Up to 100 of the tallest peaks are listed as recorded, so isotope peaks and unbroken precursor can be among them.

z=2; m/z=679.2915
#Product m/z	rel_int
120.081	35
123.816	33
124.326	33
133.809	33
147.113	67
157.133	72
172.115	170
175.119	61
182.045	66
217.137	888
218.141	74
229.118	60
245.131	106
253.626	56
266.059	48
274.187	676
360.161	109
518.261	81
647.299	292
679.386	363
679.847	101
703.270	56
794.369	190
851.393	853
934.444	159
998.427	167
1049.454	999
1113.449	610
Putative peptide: MIDM[Oxidation]GFEEDVR, 99%
Intensity explained: 81%
Bonds covered: 8 of 10
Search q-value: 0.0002
Residues the ladder does not order: M1-I2, E8-D9
Matched peaks: Imm-F = 120.08 | y1 = 175.12 | a2 = 217.14 | a2 13C = 218.14 | int ID = 229.12 | b2 = 245.13 | y2 = 274.19 | b3 = 360.16 | y4 = 518.26 | y5 = 647.30 | y6 = 794.37 | y7 = 851.39 | y8 = 998.43 | y9-CH4SO = 1049.45 | y9 = 1113.45

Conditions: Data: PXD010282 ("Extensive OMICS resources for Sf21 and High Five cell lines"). Species listed for the study: Spodoptera frugiperda and Trichoplusia ni. Recorded for this sample: strain: High Five; material: cells; extract: tryptic peptides, high pH reversed-phase prefractionated; method: MaxQuant Andromeda peak list, HCD FTMS. Enzyme: trypsin. Processing: isotope clusters collapsed and converted to charge 1; other peaks left as measured.